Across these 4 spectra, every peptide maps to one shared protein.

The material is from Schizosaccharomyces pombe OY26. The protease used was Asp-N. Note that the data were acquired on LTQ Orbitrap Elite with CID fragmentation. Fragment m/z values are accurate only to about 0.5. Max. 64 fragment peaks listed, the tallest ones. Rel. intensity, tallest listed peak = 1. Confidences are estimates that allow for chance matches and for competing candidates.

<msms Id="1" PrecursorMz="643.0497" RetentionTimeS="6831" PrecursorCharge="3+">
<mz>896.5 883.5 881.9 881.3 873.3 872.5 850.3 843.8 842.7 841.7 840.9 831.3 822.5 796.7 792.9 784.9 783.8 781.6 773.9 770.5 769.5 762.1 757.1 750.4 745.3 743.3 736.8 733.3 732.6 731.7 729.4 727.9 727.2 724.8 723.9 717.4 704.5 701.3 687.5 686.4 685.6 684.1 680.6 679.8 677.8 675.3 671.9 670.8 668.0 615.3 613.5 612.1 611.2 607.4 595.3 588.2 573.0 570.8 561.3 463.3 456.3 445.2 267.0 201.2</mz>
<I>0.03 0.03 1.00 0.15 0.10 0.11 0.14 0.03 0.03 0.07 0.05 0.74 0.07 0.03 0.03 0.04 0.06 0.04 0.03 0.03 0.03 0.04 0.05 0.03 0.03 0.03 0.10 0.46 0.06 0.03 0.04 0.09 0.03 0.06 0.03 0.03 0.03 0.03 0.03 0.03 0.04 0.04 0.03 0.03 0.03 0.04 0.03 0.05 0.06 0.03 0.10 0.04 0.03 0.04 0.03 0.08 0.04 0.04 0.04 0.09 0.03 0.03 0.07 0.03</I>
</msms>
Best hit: DLNLIVLAKQRSLPVTF
Chance of being right: 0.99
Other candidates: none close
Fragment annotation: 267.0 [y(2)], 456.3 [b(4)], 463.3 [y(4)], 727.9 [y(13)-H2O^2 or y(13)-NH3^2], 733.3 [b(13)^2], 736.8 [y(13)^2], 831.3 [b(15)^2], 850.3 [y(15)^2], 872.5 [b(16)-H2O^2], 881.9 [b(16)^2]

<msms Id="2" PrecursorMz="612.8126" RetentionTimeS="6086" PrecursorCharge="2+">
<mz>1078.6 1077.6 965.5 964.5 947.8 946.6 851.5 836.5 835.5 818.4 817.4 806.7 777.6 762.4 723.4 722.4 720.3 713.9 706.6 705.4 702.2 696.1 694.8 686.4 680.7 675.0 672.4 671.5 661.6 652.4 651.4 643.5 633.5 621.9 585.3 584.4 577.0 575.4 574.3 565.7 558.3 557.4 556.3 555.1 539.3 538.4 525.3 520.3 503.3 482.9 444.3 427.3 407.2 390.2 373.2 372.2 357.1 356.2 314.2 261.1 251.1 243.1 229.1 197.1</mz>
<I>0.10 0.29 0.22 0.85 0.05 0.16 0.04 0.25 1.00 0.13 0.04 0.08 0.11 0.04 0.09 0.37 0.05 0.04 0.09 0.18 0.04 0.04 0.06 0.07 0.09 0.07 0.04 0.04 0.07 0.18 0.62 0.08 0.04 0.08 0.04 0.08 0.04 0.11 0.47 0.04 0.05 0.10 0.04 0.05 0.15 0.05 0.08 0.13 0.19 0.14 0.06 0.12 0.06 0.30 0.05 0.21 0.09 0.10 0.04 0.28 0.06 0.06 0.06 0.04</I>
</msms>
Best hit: DYKLMALELE
Chance of being right: 0.99
Other candidates: none close
Fragment annotation: 243.1 [y(2)-H2O], 251.1 [a(2)], 261.1 [y(2) or b(2)-H2O], 372.2 [y(3)-H2O], 373.2 [y(3)-H2O isotope], 390.2 [y(3)], 407.2 [b(3)], 482.9 [b(8)^2], 503.3 [y(4) or b(4)-NH3], 520.3 [b(4)], 539.3 [b(9)^2], 574.3 [y(5)], 575.4 [y(5) isotope], 633.5 [b(5)-H2O], 651.4 [b(5)], 652.4 [b(5) isotope], 705.4 [y(6)], 722.4 [b(6)], 723.4 [b(6) isotope], 817.4 [b(7)-H2O], 818.4 [y(7)], 835.5 [b(7)], 836.5 [b(7) isotope], 946.6 [y(8)], 947.8 [y(8) isotope], 964.5 [b(8)], 965.5 [b(8) isotope], 1077.6 [b(9)], 1078.6 [b(9) isotope]

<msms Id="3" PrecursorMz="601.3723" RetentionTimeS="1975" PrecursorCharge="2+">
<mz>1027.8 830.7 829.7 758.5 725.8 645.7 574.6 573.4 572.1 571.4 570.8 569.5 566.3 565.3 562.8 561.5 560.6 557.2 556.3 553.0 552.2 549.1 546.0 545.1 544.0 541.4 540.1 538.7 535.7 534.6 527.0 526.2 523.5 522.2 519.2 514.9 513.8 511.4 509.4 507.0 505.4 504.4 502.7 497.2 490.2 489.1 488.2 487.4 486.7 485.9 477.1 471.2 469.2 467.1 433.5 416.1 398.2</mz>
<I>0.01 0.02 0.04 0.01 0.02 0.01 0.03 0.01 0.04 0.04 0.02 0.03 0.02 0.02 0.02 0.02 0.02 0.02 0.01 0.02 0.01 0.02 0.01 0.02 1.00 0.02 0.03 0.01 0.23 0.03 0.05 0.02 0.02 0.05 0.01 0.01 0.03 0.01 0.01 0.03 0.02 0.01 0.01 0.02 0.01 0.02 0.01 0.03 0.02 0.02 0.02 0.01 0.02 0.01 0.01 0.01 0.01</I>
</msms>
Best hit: DTRALTKKIR
Chance of being right: 0.99
Other candidates: none close
Fragment annotation: 535.7 [y(9)-NH3^2], 544.0 [y(9)^2], 829.7 [y(7)], 830.7 [y(7) isotope]

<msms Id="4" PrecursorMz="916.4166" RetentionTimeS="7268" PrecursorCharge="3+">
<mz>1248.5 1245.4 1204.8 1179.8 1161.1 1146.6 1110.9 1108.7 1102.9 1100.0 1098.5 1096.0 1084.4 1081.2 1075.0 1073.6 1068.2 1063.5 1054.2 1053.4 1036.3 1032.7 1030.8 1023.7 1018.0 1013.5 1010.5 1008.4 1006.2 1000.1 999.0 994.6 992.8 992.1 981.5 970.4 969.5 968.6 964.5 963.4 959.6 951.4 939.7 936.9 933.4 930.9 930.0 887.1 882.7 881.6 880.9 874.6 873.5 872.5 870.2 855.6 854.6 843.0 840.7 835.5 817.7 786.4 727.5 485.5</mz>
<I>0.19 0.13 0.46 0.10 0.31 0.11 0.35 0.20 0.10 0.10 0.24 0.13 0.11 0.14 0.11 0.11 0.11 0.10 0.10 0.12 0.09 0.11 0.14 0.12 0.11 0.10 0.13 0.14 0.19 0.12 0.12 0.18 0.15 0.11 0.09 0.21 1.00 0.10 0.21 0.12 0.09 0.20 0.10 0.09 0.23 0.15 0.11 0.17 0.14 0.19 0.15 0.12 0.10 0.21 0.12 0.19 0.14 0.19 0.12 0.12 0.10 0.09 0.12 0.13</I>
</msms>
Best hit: DLC(+57.02)YGKLLC(+57.02)TMFFEPSTRTSSSF
Chance of being right: 0.90
Other candidates: none close
Fragment annotation: 872.5 [y(8)], 873.5 [y(8) isotope], 963.4 [b(8)], 969.5 [y(9)], 970.4 [y(9) isotope], 1006.2 [y(17)^2], 1032.7 [b(17)^2], 1098.5 [y(10) or y(19)^2], 1110.9 [b(18)^2], 1161.1 [b(19)^2], 1204.8 [b(20)^2], 1245.4 [y(11)]

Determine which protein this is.
Multifunctional protein ura1 (ura1, Q09794).